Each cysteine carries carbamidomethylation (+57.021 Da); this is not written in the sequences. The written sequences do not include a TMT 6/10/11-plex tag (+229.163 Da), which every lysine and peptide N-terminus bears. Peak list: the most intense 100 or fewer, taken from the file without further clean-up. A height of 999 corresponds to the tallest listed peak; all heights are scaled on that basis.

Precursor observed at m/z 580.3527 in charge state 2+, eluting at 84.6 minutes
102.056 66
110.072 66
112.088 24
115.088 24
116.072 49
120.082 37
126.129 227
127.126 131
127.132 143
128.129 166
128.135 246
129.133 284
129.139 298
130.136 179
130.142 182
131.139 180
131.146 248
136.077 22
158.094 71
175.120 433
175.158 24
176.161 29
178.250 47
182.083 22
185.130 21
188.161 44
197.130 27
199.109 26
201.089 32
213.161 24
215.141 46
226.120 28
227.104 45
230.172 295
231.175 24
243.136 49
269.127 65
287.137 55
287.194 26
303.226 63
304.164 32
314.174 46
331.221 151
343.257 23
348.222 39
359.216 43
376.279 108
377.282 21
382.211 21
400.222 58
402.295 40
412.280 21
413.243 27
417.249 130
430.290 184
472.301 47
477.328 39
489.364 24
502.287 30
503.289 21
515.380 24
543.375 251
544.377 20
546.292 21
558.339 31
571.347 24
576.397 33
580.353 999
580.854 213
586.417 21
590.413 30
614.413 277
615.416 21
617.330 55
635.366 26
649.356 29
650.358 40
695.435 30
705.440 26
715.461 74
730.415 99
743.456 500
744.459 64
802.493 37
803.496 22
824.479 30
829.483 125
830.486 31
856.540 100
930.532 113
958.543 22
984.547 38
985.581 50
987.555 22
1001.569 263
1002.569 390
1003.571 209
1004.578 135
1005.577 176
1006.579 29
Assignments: y1 +R 175.120; y2 +E 304.164; y3 +L 417.249; y4 +E 546.292; y5 +A 617.330; y6 +L 730.415; y7 +V 829.483; b1 +T 331.221; b2 +V 430.290; b3 +L 543.375; b4 +A 614.413; b5 +E 743.456; b6 +L 856.540; b7 +E 985.581; y1-NH3 158.094; y2-NH3 287.137; y3-NH3 400.222; b2-H2O 412.280; a1 303.226; a2 402.295; a3 515.380; a4 586.417; a5 715.461; precursor-H2O++ 571.347; precursor++ 580.353; int(LA) 185.130; int(AE) 201.089; int(VL) 213.161; int(EL-CO) 215.141; int(EL) 243.136; int(LAE) 314.174; int(VLAE) 413.243; Imm-E 102.056; Imm-R-NH3 112.088; cleaved tag 230.172; reporter 126.129; reporter 127.126; reporter 127.132; reporter 128.129; reporter 128.135; reporter 129.133; reporter 129.139; reporter 130.136; reporter 130.142; reporter 131.139; reporter 131.146; cleaved tag isotope 231.175; b3 isotope 544.377; precursor++ isotope 580.854; b4 isotope 615.416; b5 isotope 744.459; y7 isotope 830.486
What it could be:
* TVLAELER: 0.99
Molecular formula: C48[13C]4H91N12[15N]O16 | Monoisotopic mass: 1158.6811 Da | Error: +8.4 ppm | Explained intensity: 72% | Cleavages seen: 7 of 7 | Species: Desulfitobacterium hafniense | Measured neutral mass: 1158.691 Da

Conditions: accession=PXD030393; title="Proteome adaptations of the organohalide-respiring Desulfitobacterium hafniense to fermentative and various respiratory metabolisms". Biological source: Desulfitobacterium hafniense DCB-2. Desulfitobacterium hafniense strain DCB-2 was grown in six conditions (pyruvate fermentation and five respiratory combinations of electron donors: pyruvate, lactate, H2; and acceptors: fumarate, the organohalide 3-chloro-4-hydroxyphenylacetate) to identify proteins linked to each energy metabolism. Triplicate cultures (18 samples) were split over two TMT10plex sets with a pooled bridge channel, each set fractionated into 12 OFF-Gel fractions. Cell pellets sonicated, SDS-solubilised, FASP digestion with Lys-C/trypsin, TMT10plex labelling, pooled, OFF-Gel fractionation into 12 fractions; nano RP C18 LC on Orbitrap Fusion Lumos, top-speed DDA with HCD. Sample details: strain: DCB-2; material: cells; extract: OFF-Gel peptide fraction; fraction: 02. The peptides come from proteins digested with trypsin. Instrument: Orbitrap Fusion Lumos; fragmentation: HCD.